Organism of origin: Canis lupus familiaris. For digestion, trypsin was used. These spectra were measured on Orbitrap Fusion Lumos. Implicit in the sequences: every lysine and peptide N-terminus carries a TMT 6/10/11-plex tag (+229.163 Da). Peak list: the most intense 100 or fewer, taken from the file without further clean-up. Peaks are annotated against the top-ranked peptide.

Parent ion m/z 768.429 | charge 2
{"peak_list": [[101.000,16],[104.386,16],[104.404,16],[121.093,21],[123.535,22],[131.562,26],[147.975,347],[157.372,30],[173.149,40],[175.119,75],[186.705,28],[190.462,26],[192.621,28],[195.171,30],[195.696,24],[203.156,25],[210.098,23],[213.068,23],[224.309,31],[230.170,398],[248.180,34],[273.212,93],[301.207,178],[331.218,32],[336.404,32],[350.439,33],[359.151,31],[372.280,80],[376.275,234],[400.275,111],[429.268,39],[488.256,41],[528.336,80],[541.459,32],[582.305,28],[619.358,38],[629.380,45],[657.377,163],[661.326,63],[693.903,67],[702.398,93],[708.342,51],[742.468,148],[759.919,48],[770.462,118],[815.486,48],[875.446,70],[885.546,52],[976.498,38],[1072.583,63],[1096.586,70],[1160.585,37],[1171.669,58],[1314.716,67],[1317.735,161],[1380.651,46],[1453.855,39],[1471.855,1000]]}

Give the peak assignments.
376.275 is y1 +K, 619.358 is y3 +QD, 301.207 is b1 +A, 400.275 is b2 +V, 528.336 is b3 +Q, 657.377 is b4 +E, 770.462 is b5 +I, 1160.585 is b8 +M[Oxidation]QD, 702.398 is y4-CH4SO, 815.486 is y5-CH4SO, 1072.583 is y7-CH4SO, 1096.586 is b8-CH4SO, 273.212 is a1, 372.280 is a2, 629.380 is a4, 742.468 is a5, 759.919 is parent-NH3(2+), 230.170 is whole tag

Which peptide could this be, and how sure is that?
AVQEIM[Oxidation]QDK
Estimated probability: 0.99